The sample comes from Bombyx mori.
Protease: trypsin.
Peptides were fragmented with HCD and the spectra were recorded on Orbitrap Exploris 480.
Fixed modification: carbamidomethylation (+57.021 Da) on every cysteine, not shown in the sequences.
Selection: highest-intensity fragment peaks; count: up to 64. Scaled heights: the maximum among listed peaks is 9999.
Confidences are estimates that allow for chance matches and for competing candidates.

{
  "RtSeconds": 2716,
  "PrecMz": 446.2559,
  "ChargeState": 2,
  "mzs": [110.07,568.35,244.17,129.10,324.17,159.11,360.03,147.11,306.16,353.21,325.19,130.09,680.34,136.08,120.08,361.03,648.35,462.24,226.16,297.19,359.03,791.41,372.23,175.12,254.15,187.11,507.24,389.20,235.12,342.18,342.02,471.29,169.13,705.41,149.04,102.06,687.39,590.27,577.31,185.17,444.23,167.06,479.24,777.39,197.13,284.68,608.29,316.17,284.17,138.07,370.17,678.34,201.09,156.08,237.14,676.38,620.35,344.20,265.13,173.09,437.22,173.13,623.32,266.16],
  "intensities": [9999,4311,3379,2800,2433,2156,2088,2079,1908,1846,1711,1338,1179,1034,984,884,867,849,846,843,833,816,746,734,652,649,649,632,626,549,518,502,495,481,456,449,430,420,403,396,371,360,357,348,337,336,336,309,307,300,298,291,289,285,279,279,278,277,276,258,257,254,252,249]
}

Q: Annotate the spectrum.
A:
y1	147.11
y2	244.17
y4	372.23
y5	471.29
y6	568.35
y6^2	284.68
y7	705.41
y7^2	353.21
b2	187.11
b3	324.17
b6	577.31
b7	648.35
y1-18	129.10
y1-17	130.09
y2-18	226.16
y3-18	297.19
b3-18	306.16
a2	159.11
a7	620.35
int PV-28	169.13
int PV	197.13
int HP	235.12
int VH	237.14
int PVG	254.15
int PVGA	325.19
imm H	110.07

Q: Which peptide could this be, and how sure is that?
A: SVHPVGAPK - 99%

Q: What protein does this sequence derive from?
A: DUF1907 domain-containing protein (101745847, A0A8R2QUA0), residues 164 to 172.

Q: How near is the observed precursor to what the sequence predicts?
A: Theoretical m/z = 446.2560, thus error = -0.2 ppm.